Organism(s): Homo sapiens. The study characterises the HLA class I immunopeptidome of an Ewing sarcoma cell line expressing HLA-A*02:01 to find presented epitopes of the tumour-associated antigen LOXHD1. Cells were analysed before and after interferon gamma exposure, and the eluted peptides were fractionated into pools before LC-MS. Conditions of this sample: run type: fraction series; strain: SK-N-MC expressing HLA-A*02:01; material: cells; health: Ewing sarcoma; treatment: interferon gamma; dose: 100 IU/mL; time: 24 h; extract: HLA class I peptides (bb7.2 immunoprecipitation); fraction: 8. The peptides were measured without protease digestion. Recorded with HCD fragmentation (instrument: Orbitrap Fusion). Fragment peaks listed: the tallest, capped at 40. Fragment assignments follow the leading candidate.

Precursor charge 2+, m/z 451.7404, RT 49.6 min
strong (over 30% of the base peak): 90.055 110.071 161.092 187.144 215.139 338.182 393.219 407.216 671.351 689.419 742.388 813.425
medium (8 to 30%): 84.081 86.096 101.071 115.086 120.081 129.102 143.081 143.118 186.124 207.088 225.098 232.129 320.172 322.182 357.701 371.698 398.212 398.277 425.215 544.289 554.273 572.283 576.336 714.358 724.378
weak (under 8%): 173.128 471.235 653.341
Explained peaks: 90.06 = y1 +A; 161.09 = y2 +A; 232.13 = y3 +A; 338.18 = b3 +SLH; 425.22 = b4 +S; 572.28 = b5 +F; 671.35 = b6 +V; 742.39 = b7 +A; 371.70 = b7^2; 813.43 = b8 +A; 407.22 = b8^2; 143.08 = y2-H2O; 320.17 = b3-H2O; 554.27 = b5-H2O; 653.34 = b6-H2O; 724.38 = b7-H2O; 398.21 = b8-H2O^2; 173.13 = a2; 544.29 = a5; 207.09 = internal HS-H2O; 225.10 = internal HS; 471.24 = internal HSFV; 86.10 = L/I immonium; 110.07 = H immonium; 120.08 = F immonium
Best match: SLHSFVAAA (98%)
Mods: none | Elemental formula: C41H63N11O12 | Calculated mass: 901.4658 Da | Explained intensity: 66% | Cleavages seen: 6 of 8 | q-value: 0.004 | Protein match: Plectin (PLEC, Q15149) | Residues: 754-762 | Measured neutral mass: 901.466 Da | Order taken from the database: S1-H3